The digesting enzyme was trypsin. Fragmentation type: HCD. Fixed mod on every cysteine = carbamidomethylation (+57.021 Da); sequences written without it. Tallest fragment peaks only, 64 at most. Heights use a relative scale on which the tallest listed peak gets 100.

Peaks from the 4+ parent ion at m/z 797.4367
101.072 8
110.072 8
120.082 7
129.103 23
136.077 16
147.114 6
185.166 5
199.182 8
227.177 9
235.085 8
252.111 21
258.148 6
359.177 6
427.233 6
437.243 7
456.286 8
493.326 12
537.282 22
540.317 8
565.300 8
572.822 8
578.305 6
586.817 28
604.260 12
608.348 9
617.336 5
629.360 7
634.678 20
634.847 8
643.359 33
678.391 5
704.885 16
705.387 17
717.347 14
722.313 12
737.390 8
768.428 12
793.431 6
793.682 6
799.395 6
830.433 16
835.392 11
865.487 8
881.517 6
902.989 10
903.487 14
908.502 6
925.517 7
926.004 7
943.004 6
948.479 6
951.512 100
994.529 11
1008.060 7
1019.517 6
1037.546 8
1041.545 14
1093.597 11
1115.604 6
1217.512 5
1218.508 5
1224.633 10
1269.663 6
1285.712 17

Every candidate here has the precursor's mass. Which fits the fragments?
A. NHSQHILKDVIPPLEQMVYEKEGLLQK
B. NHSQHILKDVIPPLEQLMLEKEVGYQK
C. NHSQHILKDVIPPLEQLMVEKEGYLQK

Pick C, NHSQHILKDVIPPLEQLMVEKEGYLQK. b and y ions with a match: 17 for A, 19 for B and 23 for C.

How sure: 0.99
Peak assignments: 147.11 y1; 608.35 y5; 737.39 y6; 865.49 y7; 994.53 y8; 1093.60 y9; 1224.63 y10; 902.99 y15++; 951.51 y16++; 634.68 y16+++; 1008.06 y17++; 705.39 y18+++; 252.11 b2; 604.26 b5; 717.35 b6; 359.18 b6++; 830.43 b7; 537.28 b9++; 586.82 b10++; 1285.71 b11; 643.36 b11++; 925.52 b16++; 617.34 b16+++; 129.10 y1-H2O; 258.15 y2-NH3; 943.00 y16-NH3++; 235.09 b2-NH3; 578.31 b10-NH3++; 634.85 b11-NH3++; 199.18 internal IL-CO; 227.18 internal IL; 437.24 internal PPLE; 456.29 internal LKDV; 565.30 internal PPLEQ; 678.39 internal PPLEQL; 101.07 imm(Q); 110.07 imm(H); 136.08 imm(Y); 903.49 y15++ 13C